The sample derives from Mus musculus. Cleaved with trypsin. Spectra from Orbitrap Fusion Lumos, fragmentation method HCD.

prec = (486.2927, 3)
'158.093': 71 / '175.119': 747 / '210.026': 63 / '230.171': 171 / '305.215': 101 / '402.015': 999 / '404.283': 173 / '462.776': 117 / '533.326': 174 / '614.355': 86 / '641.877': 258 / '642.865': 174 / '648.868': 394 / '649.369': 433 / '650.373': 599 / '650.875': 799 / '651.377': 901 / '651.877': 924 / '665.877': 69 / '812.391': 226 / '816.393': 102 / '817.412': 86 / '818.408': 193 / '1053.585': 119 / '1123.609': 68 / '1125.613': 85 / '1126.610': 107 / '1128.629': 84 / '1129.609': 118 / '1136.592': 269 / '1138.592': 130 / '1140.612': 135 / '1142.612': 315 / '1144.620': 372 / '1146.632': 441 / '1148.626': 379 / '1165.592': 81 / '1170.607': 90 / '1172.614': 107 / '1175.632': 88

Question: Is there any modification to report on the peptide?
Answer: Yes; a TMTpro tag on the N-terminus and a TMTpro tag on K5.

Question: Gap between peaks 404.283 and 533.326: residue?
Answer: Delta = 129.043; match: glutamate (E) (residue mass 129.043).

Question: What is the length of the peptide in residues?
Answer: 7 residues long.

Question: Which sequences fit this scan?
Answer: [TMTpro]-VETTK[TMTpro]DR, 90%

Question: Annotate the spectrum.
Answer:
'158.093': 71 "y1-NH3" / '175.119': 747 "y1" / '210.026': 63 "?" / '230.171': 171 "?" / '305.215': 101 "intact tag" / '402.015': 999 "?" / '404.283': 173 "b1" / '462.776': 117 "y5^2" / '533.326': 174 "b2" / '614.355': 86 "?" / '641.877': 258 "b6^2" / '642.865': 174 "?" / '648.868': 394 "?" / '649.369': 433 "?" / '650.373': 599 "?" / '650.875': 799 "?" / '651.377': 901 "?" / '651.877': 924 "?" / '665.877': 69 "?" / '812.391': 226 "?" / '816.393': 102 "?" / '817.412': 86 "?" / '818.408': 193 "?" / '1053.585': 119 "y6" / '1123.609': 68 "?" / '1125.613': 85 "?" / '1126.610': 107 "?" / '1128.629': 84 "?" / '1129.609': 118 "?" / '1136.592': 269 "?" / '1138.592': 130 "?" / '1140.612': 135 "?" / '1142.612': 315 "?" / '1144.620': 372 "?" / '1146.632': 441 "?" / '1148.626': 379 "?" / '1165.592': 81 "?" / '1170.607': 90 "?" / '1172.614': 107 "?" / '1175.632': 88 "?"

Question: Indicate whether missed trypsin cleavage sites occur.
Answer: The count is 1, after K5.

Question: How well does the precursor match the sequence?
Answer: Since the calculated m/z is 486.2920, the error works out to +1.4 ppm.